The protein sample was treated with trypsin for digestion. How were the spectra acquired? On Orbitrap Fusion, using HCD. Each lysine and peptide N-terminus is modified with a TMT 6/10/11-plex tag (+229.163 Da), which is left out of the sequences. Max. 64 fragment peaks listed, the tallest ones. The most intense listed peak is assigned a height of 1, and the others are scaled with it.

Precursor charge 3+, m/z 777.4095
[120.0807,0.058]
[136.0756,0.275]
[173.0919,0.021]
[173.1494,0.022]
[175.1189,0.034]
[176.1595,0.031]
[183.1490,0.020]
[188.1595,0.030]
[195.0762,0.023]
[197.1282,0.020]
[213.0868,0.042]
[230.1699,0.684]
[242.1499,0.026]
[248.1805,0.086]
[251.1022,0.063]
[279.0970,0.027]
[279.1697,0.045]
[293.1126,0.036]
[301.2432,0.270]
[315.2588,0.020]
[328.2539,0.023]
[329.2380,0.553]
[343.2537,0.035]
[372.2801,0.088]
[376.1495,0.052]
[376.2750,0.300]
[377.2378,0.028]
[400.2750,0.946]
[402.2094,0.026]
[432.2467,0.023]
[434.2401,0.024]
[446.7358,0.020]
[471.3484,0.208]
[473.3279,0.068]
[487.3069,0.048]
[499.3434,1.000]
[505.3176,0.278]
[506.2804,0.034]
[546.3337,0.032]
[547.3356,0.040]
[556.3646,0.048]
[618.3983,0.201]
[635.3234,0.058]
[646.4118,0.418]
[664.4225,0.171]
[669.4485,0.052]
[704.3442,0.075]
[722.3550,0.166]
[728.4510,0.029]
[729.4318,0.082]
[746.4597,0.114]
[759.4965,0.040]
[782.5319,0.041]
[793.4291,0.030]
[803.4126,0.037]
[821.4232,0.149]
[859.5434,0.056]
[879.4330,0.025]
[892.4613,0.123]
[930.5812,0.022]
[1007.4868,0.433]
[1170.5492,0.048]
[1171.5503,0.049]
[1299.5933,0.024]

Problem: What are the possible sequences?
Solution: FEESVADYETALQLEK
How sure: almost certain

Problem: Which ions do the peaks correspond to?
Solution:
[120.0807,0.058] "F immonium"
[136.0756,0.275] "Y immonium"
[173.0919,0.021] "unassigned"
[173.1494,0.022] "unassigned"
[175.1189,0.034] "unassigned"
[176.1595,0.031] "unassigned"
[183.1490,0.020] "unassigned"
[188.1595,0.030] "unassigned"
[195.0762,0.023] "unassigned"
[197.1282,0.020] "unassigned"
[213.0868,0.042] "unassigned"
[230.1699,0.684] "tag ion"
[242.1499,0.026] "unassigned"
[248.1805,0.086] "unassigned"
[251.1022,0.063] "unassigned"
[279.0970,0.027] "unassigned"
[279.1697,0.045] "unassigned"
[293.1126,0.036] "unassigned"
[301.2432,0.270] "unassigned"
[315.2588,0.020] "unassigned"
[328.2539,0.023] "unassigned"
[329.2380,0.553] "unassigned"
[343.2537,0.035] "unassigned"
[372.2801,0.088] "unassigned"
[376.1495,0.052] "unassigned"
[376.2750,0.300] "y1"
[377.2378,0.028] "b1"
[400.2750,0.946] "unassigned"
[402.2094,0.026] "unassigned"
[432.2467,0.023] "unassigned"
[434.2401,0.024] "unassigned"
[446.7358,0.020] "unassigned"
[471.3484,0.208] "unassigned"
[473.3279,0.068] "unassigned"
[487.3069,0.048] "y2-H2O"
[499.3434,1.000] "unassigned"
[505.3176,0.278] "y2"
[506.2804,0.034] "b2"
[546.3337,0.032] "unassigned"
[547.3356,0.040] "unassigned"
[556.3646,0.048] "unassigned"
[618.3983,0.201] "y3"
[635.3234,0.058] "b3"
[646.4118,0.418] "unassigned"
[664.4225,0.171] "unassigned"
[669.4485,0.052] "unassigned"
[704.3442,0.075] "b4-H2O"
[722.3550,0.166] "b4"
[728.4510,0.029] "y4-H2O"
[729.4318,0.082] "y4-NH3"
[746.4597,0.114] "y4"
[759.4965,0.040] "unassigned"
[782.5319,0.041] "unassigned"
[793.4291,0.030] "a5"
[803.4126,0.037] "b5-H2O"
[821.4232,0.149] "b5"
[859.5434,0.056] "y5"
[879.4330,0.025] "unassigned"
[892.4613,0.123] "b6"
[930.5812,0.022] "y6"
[1007.4868,0.433] "b7"
[1170.5492,0.048] "b8"
[1171.5503,0.049] "b8 M+1"
[1299.5933,0.024] "b9"

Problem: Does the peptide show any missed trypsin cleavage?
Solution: None present.

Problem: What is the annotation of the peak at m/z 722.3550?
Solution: At m/z 722.3550 the ion is b4, which denotes the first 4 residues (FEES), charge 1+.

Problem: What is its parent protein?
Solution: RE69804p (Tpr2, Q8IGL2), residues 365 to 380.